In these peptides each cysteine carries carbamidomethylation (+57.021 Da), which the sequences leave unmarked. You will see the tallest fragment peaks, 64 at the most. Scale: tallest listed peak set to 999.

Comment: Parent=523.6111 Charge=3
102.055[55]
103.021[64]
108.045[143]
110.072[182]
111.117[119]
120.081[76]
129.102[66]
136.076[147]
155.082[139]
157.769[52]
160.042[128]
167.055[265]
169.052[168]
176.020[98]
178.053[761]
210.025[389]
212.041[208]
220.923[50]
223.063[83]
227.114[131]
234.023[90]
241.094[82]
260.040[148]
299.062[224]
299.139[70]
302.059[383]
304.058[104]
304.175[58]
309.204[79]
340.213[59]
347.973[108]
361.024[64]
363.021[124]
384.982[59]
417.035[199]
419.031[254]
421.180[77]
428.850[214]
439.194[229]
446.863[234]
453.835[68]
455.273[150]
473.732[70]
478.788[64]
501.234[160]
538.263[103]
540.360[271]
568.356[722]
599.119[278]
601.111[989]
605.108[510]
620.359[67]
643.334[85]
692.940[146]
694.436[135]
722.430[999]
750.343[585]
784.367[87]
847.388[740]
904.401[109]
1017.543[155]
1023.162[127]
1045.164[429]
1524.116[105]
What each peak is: y2 +HA = 227.11, y4 +PD = 439.19, y5 +V = 538.26, y7 +PD = 750.34, y8 +P = 847.39, y9 +G = 904.40, y10^2 +P = 501.23, b4 = 455.27, b5 +L = 568.36, b7 +PG = 722.43, y4-18 = 421.18, a5 = 540.36, a7 = 694.44, H immonium = 110.07
First choice: RQLGLPGPPDVPDHA, probability 99%
Elemental formula: C69H109N21O21; Calculated monoisotopic mass: 1567.8107 Da; Precursor error: +0.5 ppm; Backbone bonds with an ion: 8 of 14; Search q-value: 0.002; Source protein: Inter-alpha-trypsin inhibitor heavy chain H4 (ITIH4, Q14624); Organism: Homo sapiens; Order not shown by the fragments: R1-G4, P9-D10, P12-D13, H14-A15

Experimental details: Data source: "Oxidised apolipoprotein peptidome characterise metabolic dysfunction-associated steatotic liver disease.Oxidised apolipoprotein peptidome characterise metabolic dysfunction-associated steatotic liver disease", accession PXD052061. The biological source of the sample is Homo sapiens. Conditions of this sample: material: serum. Which protease was used? None; the peptides were measured undigested. Mass spectrometer used: Q Exactive.